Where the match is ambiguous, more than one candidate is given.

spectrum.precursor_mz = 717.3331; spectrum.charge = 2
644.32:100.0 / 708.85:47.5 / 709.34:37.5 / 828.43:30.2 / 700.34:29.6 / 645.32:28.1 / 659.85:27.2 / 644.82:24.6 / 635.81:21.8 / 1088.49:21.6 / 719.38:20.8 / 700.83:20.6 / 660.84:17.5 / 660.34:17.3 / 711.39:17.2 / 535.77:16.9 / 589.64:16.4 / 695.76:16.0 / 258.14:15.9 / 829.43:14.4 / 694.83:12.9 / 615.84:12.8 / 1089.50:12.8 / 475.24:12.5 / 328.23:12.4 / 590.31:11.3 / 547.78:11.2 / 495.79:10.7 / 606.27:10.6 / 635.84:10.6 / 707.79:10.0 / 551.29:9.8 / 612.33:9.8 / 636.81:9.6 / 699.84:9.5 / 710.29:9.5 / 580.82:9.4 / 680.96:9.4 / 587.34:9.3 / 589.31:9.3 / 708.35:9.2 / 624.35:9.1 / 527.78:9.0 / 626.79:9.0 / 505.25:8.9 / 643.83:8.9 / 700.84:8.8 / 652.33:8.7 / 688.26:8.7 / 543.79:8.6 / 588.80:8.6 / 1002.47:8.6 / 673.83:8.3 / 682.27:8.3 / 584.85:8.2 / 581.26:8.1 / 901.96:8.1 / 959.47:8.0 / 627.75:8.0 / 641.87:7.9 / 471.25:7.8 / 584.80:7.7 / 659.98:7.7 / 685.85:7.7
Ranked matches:
1. DAVEREKMEAQQ | 0.99
Modified residues: none
Precursor error: -7.0 ppm
Share of listed intensity explained: 35%
Bond coverage: 7 of 11
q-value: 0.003
Source protein: A-kinase anchor protein 12 (AKAP12, Q02952)
Peptide ends: one end was not made by the enzyme
Peak identities: {"a3 or y2-NH3": 258.14, "y3-H2O": 328.23, "b8-H2O²⁺": 471.25, "y4": 475.24, "y5": 606.27, "y10²⁺": 624.35, "b11²⁺": 644.32, "y11²⁺": 659.85, "b6-H2O": 682.27, "b6": 700.34, "precursor-H2O²⁺": 708.35, "b7": 828.43, "b7 isotope": 829.43, "b8": 959.47, "y8-NH3": 1002.47, "b9": 1088.49, "b9 isotope": 1089.50}

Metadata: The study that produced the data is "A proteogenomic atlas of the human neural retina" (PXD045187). In terms of species, the sample is from Homo sapiens. Proteogenomic atlas of the healthy human neural retina, combining long-read RNA sequencing, whole-genome sequencing and shotgun proteomics to find novel transcript and protein isoforms. Neural retina from three donors without visual impairment was digested with several proteases to maximise coverage and searched against a custom database of predicted novel open reading frames. Experimental condition: material: neural retina; clinical group: healthy (no visual impairment). The peptides result from digestion with chymotrypsin. The experiment used timsTOF Pro 2 as its mass spectrometer. Low-resolution MS/MS; allow 0.5 m/z on fragment masses.